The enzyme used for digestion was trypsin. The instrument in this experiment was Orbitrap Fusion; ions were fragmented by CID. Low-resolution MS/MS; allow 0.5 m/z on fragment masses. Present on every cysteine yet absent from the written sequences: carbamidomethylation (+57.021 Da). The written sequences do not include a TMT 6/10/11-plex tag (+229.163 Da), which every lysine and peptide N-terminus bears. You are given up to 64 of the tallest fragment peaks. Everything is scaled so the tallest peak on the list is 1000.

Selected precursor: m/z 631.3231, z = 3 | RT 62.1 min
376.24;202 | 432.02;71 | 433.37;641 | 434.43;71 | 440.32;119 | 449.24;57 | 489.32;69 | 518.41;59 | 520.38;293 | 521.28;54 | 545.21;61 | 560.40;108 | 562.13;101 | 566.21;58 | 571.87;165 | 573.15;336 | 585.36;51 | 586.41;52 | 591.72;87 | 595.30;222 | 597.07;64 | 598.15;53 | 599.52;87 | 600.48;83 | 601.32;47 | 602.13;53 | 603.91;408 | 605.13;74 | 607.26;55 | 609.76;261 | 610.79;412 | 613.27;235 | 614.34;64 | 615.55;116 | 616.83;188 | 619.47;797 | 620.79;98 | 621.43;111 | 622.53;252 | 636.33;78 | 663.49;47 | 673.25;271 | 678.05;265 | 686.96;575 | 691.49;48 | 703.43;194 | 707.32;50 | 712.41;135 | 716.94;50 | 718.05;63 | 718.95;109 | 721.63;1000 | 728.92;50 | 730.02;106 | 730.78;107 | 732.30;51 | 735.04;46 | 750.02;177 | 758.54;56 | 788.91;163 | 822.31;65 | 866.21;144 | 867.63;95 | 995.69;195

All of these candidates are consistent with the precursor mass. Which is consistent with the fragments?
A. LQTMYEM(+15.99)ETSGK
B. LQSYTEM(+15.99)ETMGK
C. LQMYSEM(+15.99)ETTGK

Option A: LQTMYEM(+15.99)ETSGK. b and y ion matches: 11 for A, 5 for B and 4 for C.

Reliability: very strong, 99%
Peak assignments: y1 = 376.24, y2 = 433.37, y2 isotope = 434.43, y6 2+ = 449.24, y3 = 520.38, y3 isotope = 521.28, b7 2+ = 571.87, y8 2+ = 595.30, y4 = 621.43, b8 2+ = 636.33, b9-H2O 2+ = 678.05, b9 2+ = 686.96, b4 = 703.43, b10-H2O 2+ = 721.63, b10 2+ = 730.78, b11-H2O 2+ = 750.02, b6 = 995.69